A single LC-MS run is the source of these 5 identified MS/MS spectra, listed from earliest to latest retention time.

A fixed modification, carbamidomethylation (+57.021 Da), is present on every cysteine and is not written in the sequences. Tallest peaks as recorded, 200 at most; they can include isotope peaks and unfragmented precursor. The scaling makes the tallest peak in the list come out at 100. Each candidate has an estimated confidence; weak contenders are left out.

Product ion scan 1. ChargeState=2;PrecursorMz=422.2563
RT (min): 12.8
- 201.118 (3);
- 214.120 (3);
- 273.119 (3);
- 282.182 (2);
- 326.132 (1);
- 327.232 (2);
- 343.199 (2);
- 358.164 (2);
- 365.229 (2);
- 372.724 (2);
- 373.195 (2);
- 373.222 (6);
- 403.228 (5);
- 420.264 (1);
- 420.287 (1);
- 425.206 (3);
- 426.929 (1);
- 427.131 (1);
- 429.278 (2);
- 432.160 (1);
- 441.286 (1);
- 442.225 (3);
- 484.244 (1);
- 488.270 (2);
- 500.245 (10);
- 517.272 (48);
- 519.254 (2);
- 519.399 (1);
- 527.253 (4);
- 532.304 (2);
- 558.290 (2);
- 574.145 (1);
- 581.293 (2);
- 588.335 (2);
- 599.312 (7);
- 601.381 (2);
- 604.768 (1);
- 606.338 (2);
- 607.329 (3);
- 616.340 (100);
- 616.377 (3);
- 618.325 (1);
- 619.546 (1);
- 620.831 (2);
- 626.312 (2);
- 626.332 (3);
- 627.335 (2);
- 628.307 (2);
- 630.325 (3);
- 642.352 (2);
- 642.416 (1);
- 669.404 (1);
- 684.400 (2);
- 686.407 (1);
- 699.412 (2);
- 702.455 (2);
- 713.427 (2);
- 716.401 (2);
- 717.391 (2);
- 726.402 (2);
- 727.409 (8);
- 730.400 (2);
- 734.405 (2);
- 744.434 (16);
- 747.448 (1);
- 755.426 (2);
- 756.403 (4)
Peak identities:
| m/z | ion |
|---|---|
| 403.228 | y3 +IDR |
| 517.272 | y4 +N |
| 616.340 | y5 +V |
| 744.434 | y6 +K |
| 372.724 | y6²⁺ |
| 441.286 | b4 |
| 669.404 | b6 +ID |
| 273.119 | y2-NH3 |
| 500.245 | y4-NH3 |
| 599.312 | y5-NH3 |
| 727.409 | y6-NH3 |
| 214.120 | internal-VN |
Candidates:
  VKVNIDR (high)

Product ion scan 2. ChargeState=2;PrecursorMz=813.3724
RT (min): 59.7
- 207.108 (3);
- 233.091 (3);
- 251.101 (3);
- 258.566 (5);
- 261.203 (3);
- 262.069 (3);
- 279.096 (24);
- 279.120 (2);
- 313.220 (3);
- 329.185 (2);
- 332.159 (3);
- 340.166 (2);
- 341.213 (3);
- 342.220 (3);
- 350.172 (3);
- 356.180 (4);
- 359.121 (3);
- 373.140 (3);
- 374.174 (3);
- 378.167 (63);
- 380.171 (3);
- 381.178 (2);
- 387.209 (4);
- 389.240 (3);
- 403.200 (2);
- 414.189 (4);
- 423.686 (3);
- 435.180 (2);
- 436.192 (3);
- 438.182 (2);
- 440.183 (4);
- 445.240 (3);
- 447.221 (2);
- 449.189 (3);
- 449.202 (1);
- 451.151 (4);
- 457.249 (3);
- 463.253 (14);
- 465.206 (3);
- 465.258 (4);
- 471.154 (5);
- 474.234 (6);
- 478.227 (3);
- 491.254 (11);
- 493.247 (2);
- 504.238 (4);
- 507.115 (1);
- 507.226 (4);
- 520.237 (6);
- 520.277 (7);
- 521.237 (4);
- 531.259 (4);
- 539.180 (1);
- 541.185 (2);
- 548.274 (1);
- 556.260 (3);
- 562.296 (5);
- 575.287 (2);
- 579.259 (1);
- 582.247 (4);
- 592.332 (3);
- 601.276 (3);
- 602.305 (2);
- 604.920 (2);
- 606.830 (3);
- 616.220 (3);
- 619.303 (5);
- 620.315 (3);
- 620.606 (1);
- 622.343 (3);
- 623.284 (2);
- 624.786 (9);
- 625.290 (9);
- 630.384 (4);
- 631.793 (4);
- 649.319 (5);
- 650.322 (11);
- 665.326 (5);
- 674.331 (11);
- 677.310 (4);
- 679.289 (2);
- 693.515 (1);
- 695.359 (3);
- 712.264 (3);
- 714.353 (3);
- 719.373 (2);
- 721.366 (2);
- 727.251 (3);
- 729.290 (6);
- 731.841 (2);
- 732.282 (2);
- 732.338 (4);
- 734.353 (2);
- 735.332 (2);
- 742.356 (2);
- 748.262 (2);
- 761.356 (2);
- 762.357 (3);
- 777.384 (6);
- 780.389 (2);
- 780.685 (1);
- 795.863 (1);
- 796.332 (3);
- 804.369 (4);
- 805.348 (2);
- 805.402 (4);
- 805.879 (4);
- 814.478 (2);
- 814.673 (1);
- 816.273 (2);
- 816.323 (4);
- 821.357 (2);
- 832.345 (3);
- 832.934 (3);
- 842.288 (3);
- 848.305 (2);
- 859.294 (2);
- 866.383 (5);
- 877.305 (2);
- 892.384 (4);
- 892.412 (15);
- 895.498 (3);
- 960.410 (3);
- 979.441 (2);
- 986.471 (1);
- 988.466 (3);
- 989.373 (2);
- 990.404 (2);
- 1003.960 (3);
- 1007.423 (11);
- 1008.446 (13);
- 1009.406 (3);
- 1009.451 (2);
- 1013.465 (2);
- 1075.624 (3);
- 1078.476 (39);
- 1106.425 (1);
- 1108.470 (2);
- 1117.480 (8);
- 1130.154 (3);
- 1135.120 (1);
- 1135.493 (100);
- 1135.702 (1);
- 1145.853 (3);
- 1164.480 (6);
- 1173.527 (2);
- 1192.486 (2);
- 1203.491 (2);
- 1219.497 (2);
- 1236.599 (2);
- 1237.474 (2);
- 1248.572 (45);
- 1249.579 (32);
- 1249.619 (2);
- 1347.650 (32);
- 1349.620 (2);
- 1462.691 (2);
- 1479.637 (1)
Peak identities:
| m/z | ion |
|---|---|
| 389.240 | y3 +ELK |
| 520.277 | y4 +M |
| 649.319 | y5 +E |
| 777.384 | y6 +Q |
| 892.412 | y7 +D |
| 1007.423 | y8 +D |
| 1078.476 | y9 +A |
| 1135.493 | y10 +G |
| 1248.572 | y11 +L |
| 624.786 | y11²⁺ |
| 1347.650 | y12 +V |
| 674.331 | y12²⁺ |
| 1462.691 | y13 +D |
| 731.841 | y13²⁺ |
| 279.096 | b2 +YD |
| 378.167 | b3 +V |
| 491.254 | b4 +L |
| 548.274 | b5 +G |
| 619.303 | b6 +A |
| 1479.637 | b13 |
| 990.404 | y8-NH3 |
| 1117.480 | y10-H2O |
| 665.326 | y12-H2O²⁺ |
| 960.410 | b9-NH3 |
| 1219.497 | b11-H2O |
| 251.101 | a2 |
| 350.172 | a3 |
| 463.253 | a4 |
| 804.369 | prec-H2O²⁺ |
| 359.121 | internal-DDQ |
| 374.174 | internal-MEL |
| 625.290 | y11²⁺ M+1 |
| 732.338 | y13²⁺ M+1 |
| 1249.579 | y11 M+1 |
Candidates:
  YDVLGADDQEMELK (high)

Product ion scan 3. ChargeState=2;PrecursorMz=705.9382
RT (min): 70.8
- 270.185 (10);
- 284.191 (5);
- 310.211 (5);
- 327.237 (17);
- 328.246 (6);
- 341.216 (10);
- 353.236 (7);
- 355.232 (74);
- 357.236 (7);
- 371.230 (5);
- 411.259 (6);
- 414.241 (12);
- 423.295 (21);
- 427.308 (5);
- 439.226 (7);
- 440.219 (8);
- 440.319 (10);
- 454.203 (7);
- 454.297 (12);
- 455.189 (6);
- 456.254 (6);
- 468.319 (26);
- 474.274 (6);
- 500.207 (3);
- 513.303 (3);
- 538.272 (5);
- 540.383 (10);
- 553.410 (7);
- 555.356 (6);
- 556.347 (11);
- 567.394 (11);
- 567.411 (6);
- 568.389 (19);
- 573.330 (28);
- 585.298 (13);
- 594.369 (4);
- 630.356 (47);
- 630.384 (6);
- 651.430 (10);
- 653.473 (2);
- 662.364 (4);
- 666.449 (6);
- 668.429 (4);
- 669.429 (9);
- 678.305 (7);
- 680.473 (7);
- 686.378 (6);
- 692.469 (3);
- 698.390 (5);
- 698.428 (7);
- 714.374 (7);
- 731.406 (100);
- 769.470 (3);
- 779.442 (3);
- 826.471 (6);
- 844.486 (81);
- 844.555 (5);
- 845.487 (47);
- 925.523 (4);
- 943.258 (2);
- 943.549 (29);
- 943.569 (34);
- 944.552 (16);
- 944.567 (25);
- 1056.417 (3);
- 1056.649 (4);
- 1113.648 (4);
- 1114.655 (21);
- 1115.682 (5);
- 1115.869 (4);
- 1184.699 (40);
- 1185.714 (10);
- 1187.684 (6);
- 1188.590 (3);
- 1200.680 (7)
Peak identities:
| m/z | ion |
|---|---|
| 573.330 | y6 |
| 630.356 | y7 +G |
| 731.406 | y8 +T |
| 844.486 | y9 +L |
| 943.549 | y10 +V |
| 1056.649 | y11 +I |
| 1113.648 | y12 +G |
| 1184.699 | y13 +A |
| 355.232 | b4 |
| 468.319 | b5 +I |
| 567.394 | b6 +V |
| 680.473 | b7 +L |
| 371.230 | y3-NH3 |
| 714.374 | y8-NH3 |
| 826.471 | y9-H2O |
| 414.241 | y9-NH3²⁺ |
| 327.237 | a4 |
| 341.216 | internal-AGIV |
| 845.487 | y9 M+1 |
| 944.552 | y10 M+1 |
Candidates:
  LIAGIVLTGGGAQLK (high)

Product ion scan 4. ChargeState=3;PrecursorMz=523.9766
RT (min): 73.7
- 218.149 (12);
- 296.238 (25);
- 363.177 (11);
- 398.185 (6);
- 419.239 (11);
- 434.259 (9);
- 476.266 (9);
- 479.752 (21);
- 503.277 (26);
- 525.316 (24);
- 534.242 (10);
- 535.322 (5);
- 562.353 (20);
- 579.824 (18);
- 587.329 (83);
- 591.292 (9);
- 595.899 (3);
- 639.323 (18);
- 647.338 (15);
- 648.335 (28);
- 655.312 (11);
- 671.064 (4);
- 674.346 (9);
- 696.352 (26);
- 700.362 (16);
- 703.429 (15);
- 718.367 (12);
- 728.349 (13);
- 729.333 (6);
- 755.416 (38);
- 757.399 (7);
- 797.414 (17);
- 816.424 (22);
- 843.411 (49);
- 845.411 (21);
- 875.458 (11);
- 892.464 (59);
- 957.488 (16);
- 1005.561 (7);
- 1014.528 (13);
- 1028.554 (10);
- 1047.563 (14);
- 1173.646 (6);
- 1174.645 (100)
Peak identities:
| m/z | ion |
|---|---|
| 218.149 | y2 +AK |
| 535.322 | y5 +GFI |
| 755.416 | y7 +GY |
| 892.464 | y8 +H |
| 1005.561 | y9 +L |
| 503.277 | y9²⁺ |
| 1173.646 | y11 +PA |
| 587.329 | y11²⁺ |
| 875.458 | y8-NH3 |
| 419.239 | internal-PALH |
| 476.266 | internal-PALHG |
| 639.323 | internal-PALHGY |
Candidates:
  IIGIPALHGYGFIAK (fairly high)

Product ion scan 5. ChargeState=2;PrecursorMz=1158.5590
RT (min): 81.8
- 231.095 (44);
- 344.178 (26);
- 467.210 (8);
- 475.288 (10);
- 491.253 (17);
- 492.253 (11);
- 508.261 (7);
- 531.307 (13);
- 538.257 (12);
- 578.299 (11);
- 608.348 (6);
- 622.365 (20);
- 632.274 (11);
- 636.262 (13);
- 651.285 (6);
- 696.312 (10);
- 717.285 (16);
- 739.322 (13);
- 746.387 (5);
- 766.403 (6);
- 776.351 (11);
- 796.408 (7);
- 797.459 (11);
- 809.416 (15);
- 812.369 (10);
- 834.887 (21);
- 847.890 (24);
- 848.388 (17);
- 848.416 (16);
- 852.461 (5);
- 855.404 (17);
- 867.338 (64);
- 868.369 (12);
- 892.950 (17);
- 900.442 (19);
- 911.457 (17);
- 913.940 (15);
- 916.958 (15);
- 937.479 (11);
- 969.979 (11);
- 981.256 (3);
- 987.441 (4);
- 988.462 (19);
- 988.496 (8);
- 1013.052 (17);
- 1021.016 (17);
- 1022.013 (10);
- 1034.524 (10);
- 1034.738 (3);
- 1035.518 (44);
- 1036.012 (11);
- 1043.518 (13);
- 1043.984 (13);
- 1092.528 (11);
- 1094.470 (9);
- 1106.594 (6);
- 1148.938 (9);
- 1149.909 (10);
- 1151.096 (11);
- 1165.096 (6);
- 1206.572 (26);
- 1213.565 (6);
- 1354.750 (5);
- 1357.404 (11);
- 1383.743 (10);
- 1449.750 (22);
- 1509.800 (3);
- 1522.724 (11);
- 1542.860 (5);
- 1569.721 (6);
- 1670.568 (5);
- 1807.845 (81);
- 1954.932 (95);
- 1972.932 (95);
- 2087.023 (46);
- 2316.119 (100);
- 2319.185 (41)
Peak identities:
| m/z | ion |
|---|---|
| 231.095 | y2 +PD |
| 344.178 | y3 +L |
| 491.253 | y4 +F |
| 852.461 | y7 +FTI |
| 1449.750 | y13 |
| 651.285 | b6 |
| 867.338 | b8 +SE |
| 1972.932 | b18 |
| 1043.518 | b19²⁺ +L |
| 847.890 | b16-H2O²⁺ |
| 1807.845 | b17-H2O |
| 1954.932 | b18-H2O |
| 1034.524 | b19-H2O²⁺ |
| 2316.119 | prec |
| 475.288 | internal-TIFL |
| 492.253 | y4 M+1 |
| 848.388 | b16-H2O²⁺ M+1 |
Candidates:
  GYIMADSEPEKGSVFTIFLPD (fairly high)

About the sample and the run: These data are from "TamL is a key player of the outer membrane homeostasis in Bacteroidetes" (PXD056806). Sampled organism(s): Flavobacterium johnsoniae. Sample details: medium: CYE medium. The proteins underwent trypsin digestion. The data come from timsTOF Pro.